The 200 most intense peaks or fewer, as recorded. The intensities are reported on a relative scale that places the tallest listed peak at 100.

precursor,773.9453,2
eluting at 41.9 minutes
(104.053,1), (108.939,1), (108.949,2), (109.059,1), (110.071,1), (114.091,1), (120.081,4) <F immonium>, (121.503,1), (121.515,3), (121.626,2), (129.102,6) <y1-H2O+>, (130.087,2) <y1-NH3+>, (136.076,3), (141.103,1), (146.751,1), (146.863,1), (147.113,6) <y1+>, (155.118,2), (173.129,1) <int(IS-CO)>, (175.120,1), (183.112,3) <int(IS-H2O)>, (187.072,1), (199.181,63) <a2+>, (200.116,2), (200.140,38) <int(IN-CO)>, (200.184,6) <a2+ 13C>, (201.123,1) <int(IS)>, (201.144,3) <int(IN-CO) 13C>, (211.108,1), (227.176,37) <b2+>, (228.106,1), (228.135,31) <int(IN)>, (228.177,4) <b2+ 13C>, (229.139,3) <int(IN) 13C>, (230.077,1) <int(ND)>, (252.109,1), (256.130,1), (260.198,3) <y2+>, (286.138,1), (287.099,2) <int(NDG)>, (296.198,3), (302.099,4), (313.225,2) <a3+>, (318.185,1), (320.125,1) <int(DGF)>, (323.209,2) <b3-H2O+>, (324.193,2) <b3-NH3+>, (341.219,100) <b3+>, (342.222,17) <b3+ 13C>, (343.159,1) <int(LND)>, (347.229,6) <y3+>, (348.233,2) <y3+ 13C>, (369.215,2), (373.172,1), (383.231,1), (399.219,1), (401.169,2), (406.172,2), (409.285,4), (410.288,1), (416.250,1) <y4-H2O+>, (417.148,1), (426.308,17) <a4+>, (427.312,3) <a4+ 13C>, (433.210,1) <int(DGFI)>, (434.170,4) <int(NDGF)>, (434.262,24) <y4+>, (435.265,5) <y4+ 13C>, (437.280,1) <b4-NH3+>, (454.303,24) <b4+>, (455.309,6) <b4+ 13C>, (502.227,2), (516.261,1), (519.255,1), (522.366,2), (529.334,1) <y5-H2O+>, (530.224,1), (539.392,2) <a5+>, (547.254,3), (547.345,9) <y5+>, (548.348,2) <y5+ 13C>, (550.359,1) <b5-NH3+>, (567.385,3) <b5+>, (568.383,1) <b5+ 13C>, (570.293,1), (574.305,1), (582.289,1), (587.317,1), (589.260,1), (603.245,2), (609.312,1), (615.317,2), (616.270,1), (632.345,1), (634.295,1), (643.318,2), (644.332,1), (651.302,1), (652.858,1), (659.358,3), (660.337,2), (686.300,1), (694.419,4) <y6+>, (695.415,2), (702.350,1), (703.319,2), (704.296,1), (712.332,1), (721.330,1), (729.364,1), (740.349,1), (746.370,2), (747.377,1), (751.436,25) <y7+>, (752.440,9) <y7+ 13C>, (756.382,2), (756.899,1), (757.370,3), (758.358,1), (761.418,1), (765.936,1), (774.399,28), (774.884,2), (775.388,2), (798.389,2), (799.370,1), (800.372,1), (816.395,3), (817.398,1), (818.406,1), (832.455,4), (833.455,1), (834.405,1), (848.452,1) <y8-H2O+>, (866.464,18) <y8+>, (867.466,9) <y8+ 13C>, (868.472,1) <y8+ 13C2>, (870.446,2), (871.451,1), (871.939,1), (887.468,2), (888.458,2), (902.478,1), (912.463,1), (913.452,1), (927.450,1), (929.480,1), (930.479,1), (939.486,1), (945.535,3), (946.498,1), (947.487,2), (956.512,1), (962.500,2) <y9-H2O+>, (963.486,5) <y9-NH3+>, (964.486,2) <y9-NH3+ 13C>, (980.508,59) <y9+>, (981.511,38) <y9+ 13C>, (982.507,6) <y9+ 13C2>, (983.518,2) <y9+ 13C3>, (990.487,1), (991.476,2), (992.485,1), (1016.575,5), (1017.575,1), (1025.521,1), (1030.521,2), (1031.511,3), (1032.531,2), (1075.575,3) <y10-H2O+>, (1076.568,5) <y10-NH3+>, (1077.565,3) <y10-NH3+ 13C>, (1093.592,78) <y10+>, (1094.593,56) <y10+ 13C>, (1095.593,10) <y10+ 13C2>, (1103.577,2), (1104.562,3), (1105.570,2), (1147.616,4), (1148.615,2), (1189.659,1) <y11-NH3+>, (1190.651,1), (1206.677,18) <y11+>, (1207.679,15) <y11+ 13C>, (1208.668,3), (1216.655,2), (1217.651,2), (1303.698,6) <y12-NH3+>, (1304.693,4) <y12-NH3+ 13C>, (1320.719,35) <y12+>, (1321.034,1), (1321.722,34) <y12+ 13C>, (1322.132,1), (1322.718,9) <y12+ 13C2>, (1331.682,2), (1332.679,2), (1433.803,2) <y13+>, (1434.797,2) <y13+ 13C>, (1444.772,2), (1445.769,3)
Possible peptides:
  IINILNDGFISSIK (0.99)
Modified residues: none
Elemental formula: C71H119N17O21
Error: -0.4 ppm
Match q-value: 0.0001
Taxon: Methanococcus maripaludis
Order not fixed by the main ion series: none

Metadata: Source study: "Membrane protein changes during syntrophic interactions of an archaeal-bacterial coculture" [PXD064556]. The study covers Nitratidesulfovibrio vulgaris str. Hildenborough and Methanococcus maripaludis S2. Recorded for this sample: treatment: monoculture; material: whole cells; medium: CCMA medium, anaerobic, 37 °C; time: stationary phase. The sample was digested using trypsin. Fragment spectra were generated by HCD and measured on Orbitrap Exploris 480.